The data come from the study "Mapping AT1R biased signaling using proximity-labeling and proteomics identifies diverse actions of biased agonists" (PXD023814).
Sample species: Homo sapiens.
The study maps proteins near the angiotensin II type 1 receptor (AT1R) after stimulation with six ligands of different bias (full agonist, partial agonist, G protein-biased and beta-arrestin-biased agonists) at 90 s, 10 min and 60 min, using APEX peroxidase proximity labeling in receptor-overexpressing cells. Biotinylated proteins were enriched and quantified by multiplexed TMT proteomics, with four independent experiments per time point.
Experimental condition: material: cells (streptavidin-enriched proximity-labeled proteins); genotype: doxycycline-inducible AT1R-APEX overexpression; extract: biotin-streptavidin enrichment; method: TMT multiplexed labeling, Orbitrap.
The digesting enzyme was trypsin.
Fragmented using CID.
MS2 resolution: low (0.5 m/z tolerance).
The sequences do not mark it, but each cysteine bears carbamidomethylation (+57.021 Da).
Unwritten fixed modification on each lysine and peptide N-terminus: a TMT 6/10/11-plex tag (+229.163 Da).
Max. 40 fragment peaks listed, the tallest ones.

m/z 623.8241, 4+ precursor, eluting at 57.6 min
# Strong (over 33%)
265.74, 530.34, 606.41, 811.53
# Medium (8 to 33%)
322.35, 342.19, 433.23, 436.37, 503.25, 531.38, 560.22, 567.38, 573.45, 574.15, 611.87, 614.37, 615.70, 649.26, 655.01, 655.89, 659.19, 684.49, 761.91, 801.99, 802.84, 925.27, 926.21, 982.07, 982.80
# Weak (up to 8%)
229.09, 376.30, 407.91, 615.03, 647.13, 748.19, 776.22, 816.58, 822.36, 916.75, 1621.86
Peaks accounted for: 433.23 y2 +GK, 530.34 y3 +P, 265.74 y3 2+, 322.35 y4 2+ +L, 436.37 y6 2+ +PM, 567.38 y8 2+ +YV, 614.37 b4, 615.70 b10 2+, 761.91 b12 2+ +EY, 1621.86 b13 +V, 811.53 b13 2+, 925.27 b15 2+ +PM, 982.07 b16 2+ +L, 802.84 b13-H2O 2+ or b13-NH3 2+, 531.38 y3 M+1
Proposed sequence: SSPLGQNDN(+0.98)SEYVPMLPGK
Confidence: 0.40
Lower-ranked matches: SSPLGQN(+0.98)DNSEYVPMLPGK (0.35); SSPLGQ(+0.98)NDNSEYVPMLPGK (0.10)
The fragments leave the site open.
Precursor neutral mass: 2491.267 Da